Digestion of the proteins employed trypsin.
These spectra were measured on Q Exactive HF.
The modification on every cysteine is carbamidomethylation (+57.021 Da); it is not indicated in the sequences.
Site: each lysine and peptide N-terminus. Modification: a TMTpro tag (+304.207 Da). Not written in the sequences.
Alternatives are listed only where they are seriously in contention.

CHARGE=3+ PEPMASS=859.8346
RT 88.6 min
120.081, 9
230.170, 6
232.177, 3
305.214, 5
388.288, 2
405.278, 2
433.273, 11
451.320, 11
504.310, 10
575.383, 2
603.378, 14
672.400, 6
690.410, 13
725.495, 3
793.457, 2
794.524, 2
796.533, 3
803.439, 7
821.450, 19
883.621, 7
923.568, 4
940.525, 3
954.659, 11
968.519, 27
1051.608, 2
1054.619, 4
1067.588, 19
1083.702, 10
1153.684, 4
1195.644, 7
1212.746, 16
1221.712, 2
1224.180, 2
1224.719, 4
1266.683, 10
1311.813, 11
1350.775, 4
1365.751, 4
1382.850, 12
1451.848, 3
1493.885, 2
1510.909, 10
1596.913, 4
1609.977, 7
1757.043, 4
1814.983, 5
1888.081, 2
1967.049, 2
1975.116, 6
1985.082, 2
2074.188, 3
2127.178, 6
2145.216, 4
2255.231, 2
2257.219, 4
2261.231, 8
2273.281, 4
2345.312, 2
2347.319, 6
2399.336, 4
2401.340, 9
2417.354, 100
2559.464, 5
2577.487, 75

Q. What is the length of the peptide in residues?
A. Peptide length = 15 residues.

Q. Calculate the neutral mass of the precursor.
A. Neutral mass: 2576.482 Da; formula: (m/z − 1.00728) × 3.

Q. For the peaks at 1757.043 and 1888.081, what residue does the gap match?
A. The gap amounts to 131.038; the matching residue is methionine (M) at residue mass 131.040.

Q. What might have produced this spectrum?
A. QAVSMFVQAVEEAKK (99%)

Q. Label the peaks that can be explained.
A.
immonium F	120.08
cleaved tag	305.21
a1	405.28
b1	433.27
y1	451.32
b2	504.31
a3	575.38
b3	603.38
b4-H2O	672.40
b4	690.41
a5	793.46
b5-H2O	803.44
b5	821.45
y2	883.62
a6	940.53
y3	954.66
b6	968.52
b7	1067.59
y4	1083.70
b8	1195.64
y5	1212.75
b9	1266.68
y6	1311.81
b10	1365.75
y7	1382.85
y8-NH3	1493.89
y8	1510.91
y9	1609.98
y10	1757.04
y11	1888.08
y12	1975.12
y13	2074.19
b14	2127.18
y14	2145.22
parent	2577.49